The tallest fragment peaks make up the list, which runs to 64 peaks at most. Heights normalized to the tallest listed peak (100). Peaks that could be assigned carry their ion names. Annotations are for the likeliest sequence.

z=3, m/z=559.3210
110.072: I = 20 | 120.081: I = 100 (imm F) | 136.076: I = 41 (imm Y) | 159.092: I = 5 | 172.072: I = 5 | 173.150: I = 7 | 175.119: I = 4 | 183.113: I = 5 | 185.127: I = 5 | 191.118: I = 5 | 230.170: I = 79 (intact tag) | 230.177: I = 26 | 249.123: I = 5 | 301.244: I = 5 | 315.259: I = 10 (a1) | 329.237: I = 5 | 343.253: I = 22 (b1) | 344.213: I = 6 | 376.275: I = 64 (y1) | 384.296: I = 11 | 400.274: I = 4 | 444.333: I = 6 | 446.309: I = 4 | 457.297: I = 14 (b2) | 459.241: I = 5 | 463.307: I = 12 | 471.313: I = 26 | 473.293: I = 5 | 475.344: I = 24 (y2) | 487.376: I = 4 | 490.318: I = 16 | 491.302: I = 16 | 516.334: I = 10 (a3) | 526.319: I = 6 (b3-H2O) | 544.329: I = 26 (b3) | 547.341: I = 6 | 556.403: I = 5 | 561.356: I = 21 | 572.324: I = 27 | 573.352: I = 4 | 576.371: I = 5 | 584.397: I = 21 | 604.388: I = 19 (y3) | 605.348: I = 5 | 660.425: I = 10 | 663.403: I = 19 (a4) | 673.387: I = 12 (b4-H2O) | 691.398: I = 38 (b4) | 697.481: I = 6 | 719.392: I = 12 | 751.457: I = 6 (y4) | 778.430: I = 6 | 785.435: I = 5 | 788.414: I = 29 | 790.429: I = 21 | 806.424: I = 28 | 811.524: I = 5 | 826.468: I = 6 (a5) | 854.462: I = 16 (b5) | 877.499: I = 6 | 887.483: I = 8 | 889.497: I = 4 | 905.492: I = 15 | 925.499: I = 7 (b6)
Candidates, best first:
* [TMT6plex]-INSFYAFEVK[TMT6plex] 99%
Elemental formula: C75[13C]8H124N14[15N]2O20
Explained intensity: 53%
Taxon: Homo sapiens
Observed mass: 1674.941 Da
Residues whose order the peaks leave open: none
Further peaks fit a co-eluting peptide: [TMT6plex]-NLDFSVIVANK[TMT6plex], 3+, precursor 560.00. Ions: 490.318: y2, 561.356: y3, 572.324: b3, 660.425: y4, 719.392: b4, 806.424: b5, 905.492: b6

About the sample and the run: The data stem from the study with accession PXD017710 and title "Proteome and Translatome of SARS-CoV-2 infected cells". The sample is from Homo sapiens. Methanol/chloroform precipitation, urea lysis, LysC/trypsin digestion, C18 SepPak desalting, TMT labelling, pooling, high-pH reversed-phase fractionation (8 fractions); Q Exactive HF. The digesting enzyme was trypsin. Data were collected with HCD fragmentation on Q Exactive HF.